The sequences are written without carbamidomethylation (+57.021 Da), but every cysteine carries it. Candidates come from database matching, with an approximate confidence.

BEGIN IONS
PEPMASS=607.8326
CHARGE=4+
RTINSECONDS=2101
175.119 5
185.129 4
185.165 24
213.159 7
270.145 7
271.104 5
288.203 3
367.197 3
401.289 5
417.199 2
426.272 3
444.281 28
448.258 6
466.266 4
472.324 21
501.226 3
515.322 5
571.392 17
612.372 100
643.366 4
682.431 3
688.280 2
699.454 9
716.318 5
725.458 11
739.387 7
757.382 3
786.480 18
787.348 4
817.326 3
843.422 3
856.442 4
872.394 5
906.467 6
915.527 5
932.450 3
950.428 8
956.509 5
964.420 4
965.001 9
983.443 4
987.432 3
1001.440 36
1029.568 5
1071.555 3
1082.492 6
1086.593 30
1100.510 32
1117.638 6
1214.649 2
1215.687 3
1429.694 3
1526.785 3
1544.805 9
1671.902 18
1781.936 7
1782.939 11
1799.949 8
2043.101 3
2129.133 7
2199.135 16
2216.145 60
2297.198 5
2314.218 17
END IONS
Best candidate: IVSSIEQKEEAKGNESQVALIR
Conf.: confident
PTMs: none
Calculated mass: 2427.2969 Da
Matched intensity: 47%
Bond coverage: 16 of 21
Source protein: 14-3-3 protein homolog (BMH1, O42766)
Location: 63-84
Species: Candida albicans
Neutral mass: 2427.301 Da
Interpreted peaks: 175.119: y1 | 185.129: internal-AL | 185.165: a2 | 213.159: b2 | 288.203: y2 | 401.289: y3 | 417.199: internal-SSIE | 472.324: y4 | 571.392: y5 | 643.366: y12(2+) | 682.431: y6-NH3 | 699.454: y6 | 739.387: y20(3+) | 786.480: y7 | 915.527: y8 | 965.001: y17(2+) | 1029.568: y9 | 1086.593: y10 | 1214.649: prec(2+) | 1526.785: y14-NH3 | 1671.902: y15 | 1781.936: y16-H2O | 1782.939: y16-NH3 | 1799.949: y16 | 2129.133: y19 | 2199.135: y20-NH3 | 2216.145: y20 | 2297.198: y21-H2O

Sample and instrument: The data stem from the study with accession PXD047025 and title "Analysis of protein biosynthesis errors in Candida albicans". The sample under study is from Candida albicans. Sample details: strain: T0; genotype: wild type; material: cells; medium: YPD; time: exponential phase (OD 1.0-1.5). Enzyme: trypsin. MS used: Q Exactive.